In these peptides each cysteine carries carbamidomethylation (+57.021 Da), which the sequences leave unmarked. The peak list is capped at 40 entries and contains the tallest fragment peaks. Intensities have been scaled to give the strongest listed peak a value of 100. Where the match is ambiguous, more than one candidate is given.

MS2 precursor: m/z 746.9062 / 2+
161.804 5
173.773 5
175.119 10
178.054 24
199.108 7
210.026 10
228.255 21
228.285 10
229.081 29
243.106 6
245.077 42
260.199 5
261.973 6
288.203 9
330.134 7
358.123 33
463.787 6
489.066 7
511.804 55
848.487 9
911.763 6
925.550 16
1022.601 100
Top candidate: [Acetyl]-ADELPPEQIAVLR
Confidence in the match: 99%
Mods: acetylation on the N-terminus
Mass error: +3.0 ppm
Explained intensity: 70%
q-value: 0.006
Protein: Troponin C-like isoform X1 (LOC112457490, A0A6J1Q2H4)
Residues: 9-21
Residues the ladder does not order: A1-D2, P6-V11
Assignments:
- 175.119: y1
- 288.203: y2
- 925.550: y8
- 1022.601: y9
- 511.804: y9 2+
- 229.081: b2
- 358.123: b3
- 330.134: a3
- 245.077: internal DE

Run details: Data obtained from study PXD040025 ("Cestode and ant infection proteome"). Derived from Temnothorax nylanderi. enzyme=trypsin. Mass spectrometer Q Exactive HF, fragmentation HCD.